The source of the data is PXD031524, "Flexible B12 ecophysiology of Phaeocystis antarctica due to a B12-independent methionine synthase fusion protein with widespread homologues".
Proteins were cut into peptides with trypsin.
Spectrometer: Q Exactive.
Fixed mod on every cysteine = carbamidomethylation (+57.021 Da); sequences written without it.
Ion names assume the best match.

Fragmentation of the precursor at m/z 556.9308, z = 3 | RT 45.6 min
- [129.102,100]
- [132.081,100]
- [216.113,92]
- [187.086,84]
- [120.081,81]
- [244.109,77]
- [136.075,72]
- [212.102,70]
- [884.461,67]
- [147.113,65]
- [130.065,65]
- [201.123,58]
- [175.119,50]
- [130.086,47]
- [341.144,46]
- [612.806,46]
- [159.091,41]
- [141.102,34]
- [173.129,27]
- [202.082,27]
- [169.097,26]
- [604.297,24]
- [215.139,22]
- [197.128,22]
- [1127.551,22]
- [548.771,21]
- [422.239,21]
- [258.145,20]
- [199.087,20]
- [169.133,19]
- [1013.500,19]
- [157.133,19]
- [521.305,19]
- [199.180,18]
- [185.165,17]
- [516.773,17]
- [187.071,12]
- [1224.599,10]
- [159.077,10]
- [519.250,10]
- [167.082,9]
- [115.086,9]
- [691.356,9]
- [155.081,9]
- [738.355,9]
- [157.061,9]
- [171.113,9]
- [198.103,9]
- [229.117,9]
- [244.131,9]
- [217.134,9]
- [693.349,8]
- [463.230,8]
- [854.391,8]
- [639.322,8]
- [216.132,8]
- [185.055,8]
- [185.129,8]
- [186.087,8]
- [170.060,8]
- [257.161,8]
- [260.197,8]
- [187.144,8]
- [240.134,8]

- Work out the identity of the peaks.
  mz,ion
129.102,y1-H2O
216.113,a2
120.081,immonium F
244.109,b2
884.461,y7
147.113,y1
130.086,y1-NH3
341.144,PNE internal
612.806,y10^2
159.091,immonium W
604.297,y10-NH3^2
1127.551,y9
422.239,y3
258.145,y2-NH3
1013.500,y8
521.305,y4
1224.599,y10
738.355,PEHVFQ internal
463.230,PEHV internal
257.161,y2-H2O

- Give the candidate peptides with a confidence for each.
  GWSNPNEPEHVFQK
Match probability: 0.99

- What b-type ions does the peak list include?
  b2.

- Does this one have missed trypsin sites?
  No site was missed.

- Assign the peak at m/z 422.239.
  The peak at m/z 422.239 comes from y3, that is, the last 3 residues (FQK), charge 1+.

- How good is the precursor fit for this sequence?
  Taking 556.9303 as the calculated m/z, the error equals +0.8 ppm.